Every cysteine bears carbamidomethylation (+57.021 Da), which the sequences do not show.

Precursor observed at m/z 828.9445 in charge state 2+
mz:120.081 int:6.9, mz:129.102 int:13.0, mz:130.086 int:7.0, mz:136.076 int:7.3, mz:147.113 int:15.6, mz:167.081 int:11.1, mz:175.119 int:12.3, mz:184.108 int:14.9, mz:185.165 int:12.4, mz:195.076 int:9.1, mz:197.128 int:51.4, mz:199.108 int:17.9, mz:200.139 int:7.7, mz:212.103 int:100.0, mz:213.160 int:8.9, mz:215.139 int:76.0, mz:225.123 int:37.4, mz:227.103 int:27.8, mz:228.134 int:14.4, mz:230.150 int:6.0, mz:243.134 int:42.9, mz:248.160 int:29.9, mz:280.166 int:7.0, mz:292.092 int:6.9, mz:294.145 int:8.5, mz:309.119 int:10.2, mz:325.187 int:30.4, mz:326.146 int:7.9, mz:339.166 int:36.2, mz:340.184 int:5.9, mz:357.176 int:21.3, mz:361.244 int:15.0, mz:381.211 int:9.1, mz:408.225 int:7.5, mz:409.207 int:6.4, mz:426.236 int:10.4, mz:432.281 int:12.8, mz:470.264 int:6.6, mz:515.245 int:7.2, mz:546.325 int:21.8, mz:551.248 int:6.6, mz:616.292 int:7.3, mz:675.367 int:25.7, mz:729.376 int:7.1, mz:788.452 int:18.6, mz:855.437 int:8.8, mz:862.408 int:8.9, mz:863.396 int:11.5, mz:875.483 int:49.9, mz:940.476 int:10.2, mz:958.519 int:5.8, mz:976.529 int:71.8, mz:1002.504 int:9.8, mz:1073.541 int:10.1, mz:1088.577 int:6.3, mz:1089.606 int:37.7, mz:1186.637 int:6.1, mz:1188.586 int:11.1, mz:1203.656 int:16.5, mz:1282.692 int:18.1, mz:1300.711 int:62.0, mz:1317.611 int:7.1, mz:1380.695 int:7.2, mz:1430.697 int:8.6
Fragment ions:
  147.113 y1
  248.160 y2
  361.244 y3
  432.281 y4
  546.325 y5
  675.367 y6
  788.452 y7
  875.483 y8
  976.529 y9
  1089.606 y10
  1203.656 y11
  1300.711 y12
  243.134 b2
  357.176 b3
  129.102 y1-18
  130.086 y1-17
  230.150 y2-18
  958.519 y9-18
  1186.637 y11-17
  1282.692 y12-18
  225.123 b2-18
  339.166 b3-18
  551.248 b5-17
  215.139 a2
  184.108 int NP-28
  200.139 int LN-28
  212.103 int NP
  228.134 int LN
  325.187 int LNP
  326.146 int NPN
  426.236 int PNLT
Best candidate: ELNPNLTSLENALTK, probability 0.99
Mods: none
Calculated monoisotopic mass: 1655.8730 Da
Bonds covered: 13 of 14
Neutral mass: 1655.874 Da
Order taken from the database: E1-L2

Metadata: Species in the dataset: Spodoptera frugiperda and Trichoplusia ni. Sample details: strain: Sf21; material: cells; extract: tryptic peptides, high pH reversed-phase prefractionated; method: MaxQuant Andromeda peak list, HCD FTMS. Proteins were subjected to digestion with trypsin. Peaks come from MaxQuant's processed lists, in which most multiply charged fragments are given as 1+.